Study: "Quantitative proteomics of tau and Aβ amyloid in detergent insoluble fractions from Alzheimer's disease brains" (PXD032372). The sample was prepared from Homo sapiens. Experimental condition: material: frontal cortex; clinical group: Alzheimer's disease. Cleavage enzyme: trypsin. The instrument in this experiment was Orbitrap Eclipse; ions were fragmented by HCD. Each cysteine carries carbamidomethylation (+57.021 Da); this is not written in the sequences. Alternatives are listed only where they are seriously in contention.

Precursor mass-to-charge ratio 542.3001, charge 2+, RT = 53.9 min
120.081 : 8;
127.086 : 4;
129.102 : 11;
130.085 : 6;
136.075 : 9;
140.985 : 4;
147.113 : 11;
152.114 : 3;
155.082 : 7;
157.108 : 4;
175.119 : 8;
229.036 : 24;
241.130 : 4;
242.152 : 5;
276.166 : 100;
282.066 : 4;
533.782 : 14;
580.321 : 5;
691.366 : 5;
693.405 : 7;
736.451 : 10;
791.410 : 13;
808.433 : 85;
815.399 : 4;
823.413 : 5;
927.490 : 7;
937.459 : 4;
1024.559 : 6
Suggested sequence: RYFILDTR
Assignment confidence: very high
Modifications: none
Calculated mass: 1082.5873 Da
Precursor mass error: -1.5 ppm
Matched intensity: 69%
Bonds covered: 5 of 7
Source protein: Pleckstrin homology domain-containing family A member 1 (PLEKHA1, Q9HB21)
Precursor neutral mass: 1082.586 Da
Labelled peaks:
m/z 175.12: y1
m/z 276.17: y2
m/z 927.49: y7
m/z 580.32: b4
m/z 693.41: b5
m/z 808.43: b6
m/z 157.11: y1-H2O
m/z 791.41: b6-NH3
m/z 533.78: prec-NH3^2+
m/z 120.08: Imm-F
m/z 136.08: Imm-Y